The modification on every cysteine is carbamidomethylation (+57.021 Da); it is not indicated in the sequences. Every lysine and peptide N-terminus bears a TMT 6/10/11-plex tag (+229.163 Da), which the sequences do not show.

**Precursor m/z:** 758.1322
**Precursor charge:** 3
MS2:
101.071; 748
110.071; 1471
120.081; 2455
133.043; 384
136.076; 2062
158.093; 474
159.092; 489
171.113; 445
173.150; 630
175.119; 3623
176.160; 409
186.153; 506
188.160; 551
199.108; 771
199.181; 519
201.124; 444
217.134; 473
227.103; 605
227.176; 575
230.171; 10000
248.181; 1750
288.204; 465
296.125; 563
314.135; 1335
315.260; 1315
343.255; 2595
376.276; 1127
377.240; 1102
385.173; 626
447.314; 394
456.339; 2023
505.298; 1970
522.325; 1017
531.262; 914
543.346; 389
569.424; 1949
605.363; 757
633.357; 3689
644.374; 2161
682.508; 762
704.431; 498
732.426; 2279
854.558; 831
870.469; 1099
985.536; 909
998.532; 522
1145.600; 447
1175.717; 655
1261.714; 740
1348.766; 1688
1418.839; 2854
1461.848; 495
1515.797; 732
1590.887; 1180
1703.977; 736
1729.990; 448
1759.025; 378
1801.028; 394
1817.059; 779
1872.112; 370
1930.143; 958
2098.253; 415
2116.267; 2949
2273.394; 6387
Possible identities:
#1 LLLIGDSGVGKSCLLLR	99%
Elemental formula: C96[13C]8H184N24[15N]2O27S | Calculated monoisotopic mass: 2271.3754 Da | Bond coverage: 10 of 16
Labelled peaks:
- whole tag, 230.17
- y1, 175.12
- y11, 1418.84
- b1, 343.26
- b2, 456.34
- b3, 569.42
- a1, 315.26
- y13, 1590.89
- y16, 1930.14
- b6, 854.56
- y15, 1817.06
- b4, 682.51
- y14, 1703.98
- y8, 1175.72
- y1-NH3, 158.09
- y2, 288.20
- Imm-C(cam), 133.04
- b13, 1759.03
- b14, 1872.11

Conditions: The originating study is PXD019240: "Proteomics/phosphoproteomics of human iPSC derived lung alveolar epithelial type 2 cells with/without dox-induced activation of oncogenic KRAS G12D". Sample from Homo sapiens. Experimental condition: strain: iPSC line with NKX2-1 GFP and SFTPC tdTomato reporters; material: iPSC-derived alveolar epithelial type 2 cells; genotype: doxycycline-inducible KRAS G12D in AAVS1; extract: whole proteome; tmt mix: doxycycline vs vehicle. Enzymatic digestion was performed using trypsin. The instrument was Q Exactive HF-X. Processing: isotope clusters collapsed and converted to charge 1; other peaks left as measured.